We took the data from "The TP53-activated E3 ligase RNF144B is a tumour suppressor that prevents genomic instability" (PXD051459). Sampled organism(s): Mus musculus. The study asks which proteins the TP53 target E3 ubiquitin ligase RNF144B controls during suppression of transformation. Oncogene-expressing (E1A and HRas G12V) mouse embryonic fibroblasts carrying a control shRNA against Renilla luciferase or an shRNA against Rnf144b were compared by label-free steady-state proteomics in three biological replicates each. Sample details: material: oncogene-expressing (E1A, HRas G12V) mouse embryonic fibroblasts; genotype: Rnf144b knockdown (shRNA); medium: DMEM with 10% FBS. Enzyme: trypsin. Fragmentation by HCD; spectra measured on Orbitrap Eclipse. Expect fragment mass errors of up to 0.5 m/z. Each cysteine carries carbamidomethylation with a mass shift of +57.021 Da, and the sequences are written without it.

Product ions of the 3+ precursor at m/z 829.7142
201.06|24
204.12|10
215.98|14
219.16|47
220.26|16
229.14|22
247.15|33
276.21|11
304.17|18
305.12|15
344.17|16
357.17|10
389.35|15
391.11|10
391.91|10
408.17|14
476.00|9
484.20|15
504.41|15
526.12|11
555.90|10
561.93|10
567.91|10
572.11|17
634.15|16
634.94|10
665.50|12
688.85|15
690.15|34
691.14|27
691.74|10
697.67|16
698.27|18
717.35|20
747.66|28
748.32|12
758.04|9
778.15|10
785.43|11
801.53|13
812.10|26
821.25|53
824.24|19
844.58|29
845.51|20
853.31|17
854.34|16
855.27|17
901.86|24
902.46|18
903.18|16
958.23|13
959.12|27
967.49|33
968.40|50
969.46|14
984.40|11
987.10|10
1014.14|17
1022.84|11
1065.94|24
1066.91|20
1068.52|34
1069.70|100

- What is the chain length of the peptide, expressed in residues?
  Peptide length = 22 residues.

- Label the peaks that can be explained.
  204.12: y2 +GK, 747.66: y7, 901.86: y16++, 1022.84: y18++ +QL, 1065.94: y19++ +S, 229.14: b2 +VE, 357.17: b3 +Q, 844.58: y8 or y15++

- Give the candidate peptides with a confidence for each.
  VEQSQLDSSQHCDEPLSEITGK
Confidence in the match: 99%